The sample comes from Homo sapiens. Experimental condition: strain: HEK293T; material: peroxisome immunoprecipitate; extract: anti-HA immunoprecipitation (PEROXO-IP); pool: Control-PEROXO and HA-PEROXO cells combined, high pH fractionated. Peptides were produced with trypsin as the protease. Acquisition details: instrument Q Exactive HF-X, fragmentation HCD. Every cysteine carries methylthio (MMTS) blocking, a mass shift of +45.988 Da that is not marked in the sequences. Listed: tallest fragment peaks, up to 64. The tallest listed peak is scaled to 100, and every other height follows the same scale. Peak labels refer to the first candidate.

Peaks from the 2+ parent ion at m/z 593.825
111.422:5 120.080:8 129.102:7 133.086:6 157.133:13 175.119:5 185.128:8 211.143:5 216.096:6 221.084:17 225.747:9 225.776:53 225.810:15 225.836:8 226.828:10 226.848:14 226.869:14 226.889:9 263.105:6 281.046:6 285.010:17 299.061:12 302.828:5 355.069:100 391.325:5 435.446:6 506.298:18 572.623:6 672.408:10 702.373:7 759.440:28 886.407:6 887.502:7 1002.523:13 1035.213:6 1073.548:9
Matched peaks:
| m/z | ion |
|---|---|
| 175.119 | y1 +R |
| 672.408 | y6 |
| 759.440 | y7 +S |
| 887.502 | y8 +Q |
| 1002.523 | y9 +D |
| 1073.548 | y10 +A |
| 185.128 | b2 +LA |
| 157.133 | a2 |
Assignment: LADQSGLDVIR
Confidence in the match: 0.99
Calculated monoisotopic mass: 1185.6354 Da | Bonds covered: 6 of 10 | Protein match: Large ribosomal subunit protein mL43 (MRPL43, Q8N983) | Position in protein: 104-114 | Precursor neutral mass: 1185.635 Da | Order not fixed by the main ion series: G6-I10